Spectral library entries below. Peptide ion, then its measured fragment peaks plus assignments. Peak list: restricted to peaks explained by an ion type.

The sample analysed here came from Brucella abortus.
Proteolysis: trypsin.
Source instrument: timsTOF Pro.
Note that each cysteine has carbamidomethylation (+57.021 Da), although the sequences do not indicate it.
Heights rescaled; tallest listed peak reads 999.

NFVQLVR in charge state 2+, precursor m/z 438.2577
-----
  [234.1274, 41] "a2"
  [262.1208, 33] "b2"
  [344.1620, 27] "b3-NH3"
  [361.1891, 79] "b3"
  [387.2694, 221] "y3"
  [498.3057, 304] "y4-NH3"
  [515.3298, 519] "y4"
  [585.2963, 28] "b5-NH3"
  [602.3365, 31] "b5"
  [614.3986, 999] "y5"
  [761.4621, 158] "y6"
-----
P(correct): 0.99

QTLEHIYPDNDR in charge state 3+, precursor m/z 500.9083
-----
  [267.1116, 40] "int. EH"
  [296.6348, 38] "b5-NH3++"
  [380.1943, 188] "int. LEH"
  [404.1903, 163] "y3"
  [454.2301, 158] "b4-H2O"
  [519.2156, 94] "y4"
  [579.7680, 52] "y9++"
  [591.2894, 222] "b5-H2O"
  [592.2728, 337] "b5-NH3"
  [599.2479, 114] "y5-NH3"
  [616.2666, 999] "y5"
  [686.8335, 62] "y11++"
  [722.3839, 52] "b6"
  [779.3301, 395] "y6"
  [868.4158, 54] "b7-NH3"
  [892.4196, 210] "y7"
  [964.4973, 59] "b8-H2O"
-----
P(correct): 0.99

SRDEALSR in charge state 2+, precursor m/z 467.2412
-----
  [245.1281, 11] "y2-NH3"
  [415.2073, 18] "y7-NH3++"
  [446.2734, 44] "y4"
  [458.2380, 18] "p-H2O++"
  [488.2039, 12] "b4"
  [559.2480, 47] "b5"
  [575.3204, 35] "y5"
  [672.3358, 32] "b6"
  [690.3378, 58] "y6"
  [759.3580, 21] "b7"
  [829.4192, 12] "y7-NH3"
  [933.4767, 999] "p"
-----
P(correct): 0.99

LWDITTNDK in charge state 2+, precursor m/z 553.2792
-----
  [262.1395, 73] "y2"
  [272.1731, 45] "a2"
  [317.1464, 73] "int. TTN"
  [415.1896, 130] "b3"
  [477.2319, 203] "y4"
  [488.2319, 52] "y8-NH3++"
  [516.2454, 68] "int. WDIT"
  [578.2795, 205] "y5"
  [691.3665, 402] "y6"
  [806.3886, 999] "y7"
  [992.4592, 193] "y8"
-----
P(correct): 0.99